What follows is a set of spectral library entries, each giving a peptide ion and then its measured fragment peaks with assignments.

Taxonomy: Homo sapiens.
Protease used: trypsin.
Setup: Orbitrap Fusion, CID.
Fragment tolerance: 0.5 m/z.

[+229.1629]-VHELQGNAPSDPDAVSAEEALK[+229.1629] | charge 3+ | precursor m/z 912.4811
376.3	21	y_1
489.4	17	y_2
490.4	5	y_2 isotope
504.5	13	b_7++
540.1	36	b_8++
560.4	18	y_3
561.4	6	y_3 isotope
595.3	6	b_3
671.4	5	?
680.1	21	y_11++ or b_11-H2O++
681.0	14	?
682.2	7	?
689.6	100	b_11++ or y_4
705.8	7	?
708.4	8	b_4
786.6	4	?
795.6	27	b_13++
800.2	4	y_5-H2O
818.4	26	y_5
819.5	10	y_5 isotope
820.7	8	?
822.2	7	?
829.6	60	y_14++
831.3	60	b_14++
836.3	13	b_5
837.4	4	b_5 isotope
859.1	9	?
864.6	5	y_15++
865.4	6	?
866.6	10	?
871.7	4	?
880.2	25	b_15++
881.1	44	?
885.8	4	?
889.3	18	y_6
890.4	7	y_6 isotope
891.4	9	?
894.6	8	?
950.7	24	y_17++ or b_17-H2O++
958.3	6	y_7-H2O
959.6	11	b_17++
976.3	55	y_7
977.5	37	y_7 isotope
1007.3	14	b_7
1008.4	8	b_7 isotope
1024.2	30	b_18++
1075.2	11	y_8
1076.3	8	y_8 isotope
1078.2	43	b_8
1079.5	41	?
1088.7	40	b_19++
1115.3	5	?
1124.2	59	b_20++
1146.3	8	y_9
1147.3	6	y_9 isotope
1180.9	48	b_21++
1358.6	24	y_11
1359.6	20	y_11 isotope
1360.5	8	?
1377.5	27	b_11
1378.6	25	b_11 isotope
1379.6	5	?
1657.9	6	y_14
1658.9	7	y_14 isotope
Chance of being right: 99%

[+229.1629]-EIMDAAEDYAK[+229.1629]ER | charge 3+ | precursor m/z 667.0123
230.3	8	?
359.3	7	b_1
376.4	7	?
427.8	5	?
436.6	9	?
439.9	6	?
448.6	100	y_5++
472.4	5	b_2
477.4	10	?
501.0	36	?
506.1	22	y_6++
517.3	9	?
534.5	24	?
535.4	9	?
540.7	7	?
552.9	7	b_8++
585.0	21	?
586.5	6	?
590.3	12	?
598.6	13	?
603.2	7	b_3
631.9	12	?
634.9	11	?
637.5	7	?
640.2	7	?
641.7	83	y_9++
645.4	8	?
646.7	15	?
649.5	31	?
651.6	5	?
653.0	33	?
655.3	12	?
658.4	12	?
684.3	6	?
691.2	10	?
699.0	6	y_10++
700.6	12	?
705.4	15	?
718.3	35	b_4
719.4	12	b_4 isotope
732.3	6	y_4
741.7	6	?
748.4	6	?
762.0	11	?
764.9	6	?
789.4	9	b_5
799.4	16	?
800.5	15	?
804.3	14	?
821.2	19	y_12++
848.5	6	b_11++
860.2	7	?
885.8	10	?
913.4	47	b_12++
920.9	30	?
921.7	24	?
922.6	34	?
923.5	27	?
990.2	7	?
999.3	12	?
1000.2	21	?
1001.4	14	?
1104.2	26	?
1105.4	23	?
Chance of being right: 99%

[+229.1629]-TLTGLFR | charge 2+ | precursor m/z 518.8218
175.1	13	y_1
190.2	4	?
230.2	8	?
281.0	43	?
305.2	10	y_2-NH3
331.2	8	b_1
376.3	7	?
395.7	4	?
409.5	6	?
415.1	7	?
443.1	9	?
444.3	7	?
450.0	5	?
450.9	4	?
453.0	7	?
475.3	7	y_4-NH3
480.3	8	?
483.1	5	?
484.2	5	?
487.8	8	?
488.5	7	?
489.1	9	?
490.3	6	?
491.2	4	?
492.0	8	y_4
496.9	52	?
498.1	14	?
499.3	18	?
500.8	6	?
501.4	9	?
502.3	22	?
503.2	50	?
504.2	9	?
504.8	8	?
505.9	5	?
507.4	14	?
509.9	100	parent-H2O++
511.4	7	?
512.7	10	?
513.4	4	?
537.8	4	?
545.4	8	b_3
558.8	6	?
589.6	6	?
593.3	9	y_5
602.5	19	b_4
611.2	6	?
621.7	4	?
660.4	5	?
687.4	7	a_5
699.8	11	?
706.3	11	y_6
707.3	4	y_6 isotope
715.4	43	b_5
716.3	9	b_5 isotope
807.8	20	?
818.3	4	?
862.3	23	b_6
863.3	8	b_6 isotope
878.1	7	?
879.4	26	?
880.3	22	?
881.2	12	?
882.3	10	?
Chance of being right: 98%